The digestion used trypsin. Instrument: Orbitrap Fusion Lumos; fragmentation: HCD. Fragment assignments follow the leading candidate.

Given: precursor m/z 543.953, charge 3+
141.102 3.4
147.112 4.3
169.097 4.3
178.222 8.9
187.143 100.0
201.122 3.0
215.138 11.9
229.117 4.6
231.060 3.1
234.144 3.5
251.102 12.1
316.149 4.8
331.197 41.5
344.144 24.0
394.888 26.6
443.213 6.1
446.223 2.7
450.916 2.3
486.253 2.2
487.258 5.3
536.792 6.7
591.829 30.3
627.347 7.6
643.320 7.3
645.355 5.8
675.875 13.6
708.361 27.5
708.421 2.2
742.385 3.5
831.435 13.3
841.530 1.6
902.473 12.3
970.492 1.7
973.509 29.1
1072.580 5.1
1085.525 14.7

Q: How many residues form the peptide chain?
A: Peptide length = 15 residues.

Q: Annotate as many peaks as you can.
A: 147.112 [y1], 187.143 [a2], 201.122 [internal ID-CO], 215.138 [b2], 229.117 [internal ID], 231.060 [internal DD], 234.144 [y2], 331.197 [y3], 344.144 [internal IDD], 443.213 [internal DDLV], 446.223 [y4], 487.258 [y9++], 536.792 [y10++], 627.347 [y6-H2O], 645.355 [y6], 708.361 [y13++], 831.435 [y7], 902.473 [y8], 973.509 [y9], 1072.580 [y10]

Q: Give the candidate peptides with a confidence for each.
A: TIDDLVAAWKADPSK - secure, 99%

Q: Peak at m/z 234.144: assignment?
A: The ion at m/z 234.144 is y2, corresponding to the last 2 residues (SK), charge 1+.